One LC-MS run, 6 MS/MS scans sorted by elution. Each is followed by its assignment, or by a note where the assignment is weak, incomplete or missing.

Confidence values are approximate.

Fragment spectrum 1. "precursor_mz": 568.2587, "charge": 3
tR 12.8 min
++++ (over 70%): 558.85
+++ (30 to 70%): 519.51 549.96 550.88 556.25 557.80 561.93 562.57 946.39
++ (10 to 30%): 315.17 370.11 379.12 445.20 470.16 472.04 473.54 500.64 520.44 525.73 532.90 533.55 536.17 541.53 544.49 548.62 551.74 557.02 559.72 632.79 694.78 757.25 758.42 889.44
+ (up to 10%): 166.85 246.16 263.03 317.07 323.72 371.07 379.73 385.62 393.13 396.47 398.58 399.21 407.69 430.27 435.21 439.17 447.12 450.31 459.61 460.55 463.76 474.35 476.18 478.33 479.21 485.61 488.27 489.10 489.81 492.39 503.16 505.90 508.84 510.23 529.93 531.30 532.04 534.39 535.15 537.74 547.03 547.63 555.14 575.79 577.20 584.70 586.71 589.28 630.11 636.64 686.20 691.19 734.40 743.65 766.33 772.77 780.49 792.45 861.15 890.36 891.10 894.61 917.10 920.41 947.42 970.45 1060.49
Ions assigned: 562.57 [parent-H2O+++], 946.39 [y9], 473.54 [y9++], 315.17 [y3], 379.12 [b6++], 757.25 [b6], 445.20 [y8++], 694.78 [b12++], 889.44 [y8], 947.42 [y9 iso1], 586.71 [b10++], 407.69 [b7++], 531.30 [y5], 691.19 [y6], 510.23 [b4-H2O], 317.07 [b2], 537.74 [y10++], 792.45 [y7], 890.36 [y8 iso1]
Peptide call: C(cam)RPNTQGPTC(cam)SEPAK
Reliability: almost certain
Molecular formula: C67H111N23O25S2 | Mass error: -1.2 ppm | Backbone bonds with an ion: 8 of 14

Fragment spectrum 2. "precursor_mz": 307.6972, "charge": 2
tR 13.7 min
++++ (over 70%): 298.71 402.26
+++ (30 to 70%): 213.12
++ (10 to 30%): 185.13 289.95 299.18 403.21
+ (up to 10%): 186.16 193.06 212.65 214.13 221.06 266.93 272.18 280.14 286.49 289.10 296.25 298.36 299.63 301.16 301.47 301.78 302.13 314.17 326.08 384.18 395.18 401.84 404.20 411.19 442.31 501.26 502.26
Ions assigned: none
Peptide call: no peptide assigned

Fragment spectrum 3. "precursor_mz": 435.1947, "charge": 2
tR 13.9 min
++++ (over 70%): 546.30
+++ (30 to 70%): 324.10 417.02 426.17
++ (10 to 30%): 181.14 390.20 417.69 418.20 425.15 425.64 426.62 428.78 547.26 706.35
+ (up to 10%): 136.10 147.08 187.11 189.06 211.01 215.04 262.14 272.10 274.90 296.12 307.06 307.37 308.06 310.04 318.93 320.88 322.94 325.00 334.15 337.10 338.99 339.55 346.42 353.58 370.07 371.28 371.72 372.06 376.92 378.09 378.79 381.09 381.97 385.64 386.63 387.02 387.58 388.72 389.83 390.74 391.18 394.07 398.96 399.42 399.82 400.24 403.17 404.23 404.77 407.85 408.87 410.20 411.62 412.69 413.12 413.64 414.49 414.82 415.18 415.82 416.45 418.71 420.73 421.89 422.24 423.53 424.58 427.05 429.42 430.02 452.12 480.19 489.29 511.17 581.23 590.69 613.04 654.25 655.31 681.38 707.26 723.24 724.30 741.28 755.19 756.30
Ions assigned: 426.17 [parent-H2O++], 706.35 [b6-NH3], 390.20 [b3], 480.19 [y4], 262.14 [y2], 707.26 [b6-NH3 iso1], 372.06 [b3-H2O], 741.28 [y6], 581.23 [y5]
Peptide call: QC(cam)TFADK
Reliability: highly likely
Molecular formula: C36H56N10O13S | Mass error: -0.1 ppm | Backbone bonds with an ion: 4 of 6

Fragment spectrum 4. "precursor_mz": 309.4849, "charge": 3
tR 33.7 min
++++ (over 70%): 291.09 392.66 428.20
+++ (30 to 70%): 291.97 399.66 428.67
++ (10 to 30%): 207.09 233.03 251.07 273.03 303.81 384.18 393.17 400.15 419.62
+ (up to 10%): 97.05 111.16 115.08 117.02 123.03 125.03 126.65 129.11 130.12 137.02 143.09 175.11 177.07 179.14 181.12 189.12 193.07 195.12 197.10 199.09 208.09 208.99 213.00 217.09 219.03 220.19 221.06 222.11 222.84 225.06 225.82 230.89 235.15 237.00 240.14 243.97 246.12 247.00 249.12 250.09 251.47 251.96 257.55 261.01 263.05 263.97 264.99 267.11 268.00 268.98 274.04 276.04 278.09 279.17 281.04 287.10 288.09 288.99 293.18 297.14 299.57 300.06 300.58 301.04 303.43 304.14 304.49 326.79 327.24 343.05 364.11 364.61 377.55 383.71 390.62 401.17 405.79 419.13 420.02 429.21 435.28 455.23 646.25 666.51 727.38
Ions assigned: none
Peptide call: unassigned

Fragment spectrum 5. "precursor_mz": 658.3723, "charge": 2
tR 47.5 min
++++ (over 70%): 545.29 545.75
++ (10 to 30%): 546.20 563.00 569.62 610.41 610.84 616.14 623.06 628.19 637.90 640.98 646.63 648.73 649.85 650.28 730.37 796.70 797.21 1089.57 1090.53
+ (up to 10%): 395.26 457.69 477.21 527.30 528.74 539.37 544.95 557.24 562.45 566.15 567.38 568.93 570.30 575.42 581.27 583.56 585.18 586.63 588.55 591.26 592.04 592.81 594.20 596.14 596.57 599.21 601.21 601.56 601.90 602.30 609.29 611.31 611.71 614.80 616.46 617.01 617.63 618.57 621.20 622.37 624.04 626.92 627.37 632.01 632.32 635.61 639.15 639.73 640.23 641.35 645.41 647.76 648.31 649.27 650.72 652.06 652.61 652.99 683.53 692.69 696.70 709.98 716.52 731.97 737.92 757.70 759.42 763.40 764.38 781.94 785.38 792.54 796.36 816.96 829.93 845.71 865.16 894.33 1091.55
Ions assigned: 545.75 [y10++], 1089.57 [y10], 649.27 [parent-H2O++], 764.38 [y7], 609.29 [b6], 594.20 [y5], 395.26 [y3]
Peptide call: ILPLDGLQAGYR
Reliability: more likely than not

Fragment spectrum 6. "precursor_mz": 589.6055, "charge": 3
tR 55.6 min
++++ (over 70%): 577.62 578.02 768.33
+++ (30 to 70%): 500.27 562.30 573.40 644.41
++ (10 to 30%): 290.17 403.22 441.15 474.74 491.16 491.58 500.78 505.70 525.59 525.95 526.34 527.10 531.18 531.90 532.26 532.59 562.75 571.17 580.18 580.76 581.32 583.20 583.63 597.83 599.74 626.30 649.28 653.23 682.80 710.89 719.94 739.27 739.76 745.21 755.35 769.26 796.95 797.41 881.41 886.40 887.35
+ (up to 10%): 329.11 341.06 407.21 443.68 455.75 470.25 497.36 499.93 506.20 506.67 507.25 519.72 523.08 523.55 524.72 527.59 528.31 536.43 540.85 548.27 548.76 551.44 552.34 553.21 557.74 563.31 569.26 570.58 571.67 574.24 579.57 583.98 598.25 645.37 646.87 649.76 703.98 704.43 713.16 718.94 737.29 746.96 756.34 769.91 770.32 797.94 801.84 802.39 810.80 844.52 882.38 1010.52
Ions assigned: 768.33 [y6], 562.30 [y9-H2O++], 500.27 [b9++], 886.40 [b8], 755.35 [b7], 571.17 [y9++], 441.15 [y7++], 769.26 [y6 iso1], 881.41 [y7], 649.28 [y11++], 626.30 [b6], 599.74 [y10++], 653.23 [y5], 887.35 [b8 iso1], 557.74 [b10++], 882.38 [y7 iso1], 756.34 [b7 iso1], 769.91 [y13++], 407.21 [y3], 569.26 [b5], 470.25 [b4]
Peptide call: EVLQVGEMIDDMEMK
Reliability: almost certain
Molecular formula: C73H123N17O27S3 | Mass error: +0.6 ppm | Backbone bonds with an ion: 9 of 14

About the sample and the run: Material from Mus musculus was analysed. Sample conditions: material: retina. Protease for the digest: trypsin. Fragmentation: CID; instrument: Orbitrap Eclipse. Fragment tolerance: 0.5 m/z.